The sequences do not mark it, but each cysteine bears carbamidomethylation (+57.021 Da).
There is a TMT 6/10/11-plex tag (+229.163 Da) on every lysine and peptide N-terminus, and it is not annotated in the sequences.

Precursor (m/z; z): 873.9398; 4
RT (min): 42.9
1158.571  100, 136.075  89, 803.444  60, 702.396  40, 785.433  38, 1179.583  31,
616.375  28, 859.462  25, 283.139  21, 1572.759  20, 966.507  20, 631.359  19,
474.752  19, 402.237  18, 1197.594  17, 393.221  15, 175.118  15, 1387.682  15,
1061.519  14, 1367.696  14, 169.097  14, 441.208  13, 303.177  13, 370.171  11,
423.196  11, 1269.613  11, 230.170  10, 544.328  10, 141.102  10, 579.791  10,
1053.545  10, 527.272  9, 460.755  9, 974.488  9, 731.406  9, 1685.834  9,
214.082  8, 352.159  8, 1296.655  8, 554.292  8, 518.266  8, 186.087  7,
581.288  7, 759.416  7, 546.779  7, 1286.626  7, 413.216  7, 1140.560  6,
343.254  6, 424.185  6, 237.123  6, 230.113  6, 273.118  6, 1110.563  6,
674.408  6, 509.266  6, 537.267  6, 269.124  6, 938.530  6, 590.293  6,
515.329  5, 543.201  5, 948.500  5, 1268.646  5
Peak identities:
imm(Y)	136.075
internal-AP-CO	141.102
internal-AP	169.097
y1+	175.118
internal-AN	186.087
internal-QT	230.113
cleaved tag	230.170
internal-NSA	273.118
internal-PAN	283.139
y2+	303.177
b1+	343.254
internal-PANS	370.171
internal-PANSA	441.208
y4+	515.329
internal-PSDQD	543.201
b3+	544.328
internal-PANSAL	554.292
y10++	579.791
y5+	616.375
b4+	631.359
b5+	702.396
y6+	731.406
b6-H2O+	785.433
b6+	803.444
y7+	859.462
b7-H2O+	948.500
b7+	966.507
y8+	974.488
b8+	1053.545
y9+	1061.519
b9+	1110.563
y10-H2O+	1140.560
y10+	1158.571
b10-H2O+	1179.583
b10+	1197.594
y11-NH3+	1269.613
y11+	1286.626
b11+	1296.655
b12+	1367.696
y12+	1387.682
y14+	1572.759
y15+	1685.834
Suggested sequence: ISNSATYSGSVAPANSALGQTQPSDQDTLVQR [0.99]
Modified residues: only the fixed ones
Error: -0.9 ppm
Explained intensity: 81%
Backbone bonds with an ion: 24 of 31
Source protein: PDZ and LIM domain protein 5 (PDLIM5, Q96HC4)
Position in protein: 376-407
Species: Homo sapiens

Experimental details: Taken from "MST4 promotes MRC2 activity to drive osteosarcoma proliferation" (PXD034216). The analysed material came from Homo sapiens. The sample: strain: SaOS-2; material: osteosarcoma cells; tmt mix: MST4 overexpression and empty vector control, three replicates each. Peptides were generated by digestion with trypsin. These are HCD spectra acquired on Orbitrap Fusion.